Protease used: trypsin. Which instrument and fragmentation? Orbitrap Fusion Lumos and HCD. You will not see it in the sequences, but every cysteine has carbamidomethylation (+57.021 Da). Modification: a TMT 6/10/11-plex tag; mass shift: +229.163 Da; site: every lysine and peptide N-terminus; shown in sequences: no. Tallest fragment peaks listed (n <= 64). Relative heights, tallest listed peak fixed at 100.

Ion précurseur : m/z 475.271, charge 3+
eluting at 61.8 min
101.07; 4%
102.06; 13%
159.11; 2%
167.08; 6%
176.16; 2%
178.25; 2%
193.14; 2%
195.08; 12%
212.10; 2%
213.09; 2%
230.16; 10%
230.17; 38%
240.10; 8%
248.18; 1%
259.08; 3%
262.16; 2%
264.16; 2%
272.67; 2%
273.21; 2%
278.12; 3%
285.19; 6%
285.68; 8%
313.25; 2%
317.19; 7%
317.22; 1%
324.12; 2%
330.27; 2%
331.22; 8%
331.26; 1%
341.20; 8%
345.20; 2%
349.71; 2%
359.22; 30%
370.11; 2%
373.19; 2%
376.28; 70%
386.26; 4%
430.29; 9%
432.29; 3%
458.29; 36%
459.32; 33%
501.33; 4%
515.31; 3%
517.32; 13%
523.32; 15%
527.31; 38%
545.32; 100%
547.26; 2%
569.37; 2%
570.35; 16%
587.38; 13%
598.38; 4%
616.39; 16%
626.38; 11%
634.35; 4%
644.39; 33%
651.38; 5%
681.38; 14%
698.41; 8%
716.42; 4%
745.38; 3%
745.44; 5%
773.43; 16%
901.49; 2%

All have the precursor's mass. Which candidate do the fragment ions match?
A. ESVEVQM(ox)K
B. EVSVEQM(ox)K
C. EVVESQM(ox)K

Which one? B, EVSVEQM(ox)K. Compare the matched b and y ions: 8 for A, 10 for B and 8 for C.

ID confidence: 99%
Ions assigned: 376.28 is y(1), 523.32 is y(2), 262.16 is y(2)^2, 651.38 is y(3), 359.22 is b(1), 458.29 is b(2), 545.32 is b(3), 644.39 is b(4), 773.43 is b(5), 901.49 is b(6), 459.32 is y(2)-64, 230.16 is y(2)-64^2, 587.38 is y(3)-64, 634.35 is y(3)-17, 716.42 is y(4)-64, 527.31 is b(3)-18, 626.38 is b(4)-18, 331.22 is a(1), 430.29 is a(2), 517.32 is a(3), 616.39 is a(4), 745.44 is a(5), 101.07 is imm Q, 102.06 is imm E, 230.17 is whole tag